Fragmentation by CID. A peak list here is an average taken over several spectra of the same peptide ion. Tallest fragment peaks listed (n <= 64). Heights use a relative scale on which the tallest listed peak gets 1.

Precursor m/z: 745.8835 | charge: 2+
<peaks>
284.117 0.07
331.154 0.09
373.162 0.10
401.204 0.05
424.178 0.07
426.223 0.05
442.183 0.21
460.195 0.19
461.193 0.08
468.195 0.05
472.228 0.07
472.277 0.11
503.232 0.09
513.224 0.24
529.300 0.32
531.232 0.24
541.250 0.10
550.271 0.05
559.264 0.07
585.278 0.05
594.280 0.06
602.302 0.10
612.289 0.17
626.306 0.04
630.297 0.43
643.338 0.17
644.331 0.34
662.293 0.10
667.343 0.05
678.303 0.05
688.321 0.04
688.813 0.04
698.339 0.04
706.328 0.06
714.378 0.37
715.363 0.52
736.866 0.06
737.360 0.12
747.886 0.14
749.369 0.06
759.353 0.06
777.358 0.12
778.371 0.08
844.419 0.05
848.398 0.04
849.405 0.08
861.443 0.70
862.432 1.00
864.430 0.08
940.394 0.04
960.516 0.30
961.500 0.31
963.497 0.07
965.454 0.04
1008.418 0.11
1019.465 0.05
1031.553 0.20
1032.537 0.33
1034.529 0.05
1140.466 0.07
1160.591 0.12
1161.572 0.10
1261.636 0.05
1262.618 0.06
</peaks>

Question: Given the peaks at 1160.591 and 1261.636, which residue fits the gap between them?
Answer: Observed 101.045, residue mass 101.048, matched to threonine (T).

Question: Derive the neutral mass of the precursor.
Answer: Taking the proton mass 1.00728 off the m/z and then multiplying by 2 gives 1489.752 Da.

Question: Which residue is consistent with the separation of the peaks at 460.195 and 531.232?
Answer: The spacing of 71.037 matches alanine (A), whose residue mass is 71.037.

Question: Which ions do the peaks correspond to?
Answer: 472.277 (y4), 529.300 (y5 +G), 643.338 (y6 +N), 714.378 (y7 +A), 861.443 (y8 +F), 960.516 (y9 +V), 1031.553 (y10 +A), 1160.591 (y11 +E), 1261.636 (y12 +T), 331.154 (b4), 460.195 (b5 +E), 531.232 (b6 +A), 630.297 (b7 +V), 777.358 (b8 +F), 848.398 (b9 +A), 1019.465 (b11 +NG), 626.306 (y6-NH3), 844.419 (y8-NH3), 442.183 (b5-H2O), 513.224 (b6-H2O), 612.289 (b7-H2O), 759.353 (b8-H2O), 503.232 (a6), 602.302 (a7), 749.369 (a8), 736.866 (precursor-H2O(2+)), 737.360 (precursor-NH3(2+)), 373.162 (internal-ATEA), 461.193 (b5 iso1), 778.371 (b8 iso1)

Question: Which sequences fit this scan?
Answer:
#1 ASATEAVFANGPSLR (near certain, 99%)

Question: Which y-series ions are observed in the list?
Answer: y4, y5, y6, y7, y8, y9, y10, y11 and y12.

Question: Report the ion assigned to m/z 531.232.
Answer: m/z 531.232 represents b6, namely the first 6 residues (ASATEA), charge 1+.

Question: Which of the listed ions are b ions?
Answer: b4, b5, b6, b7, b8, b9 and b11.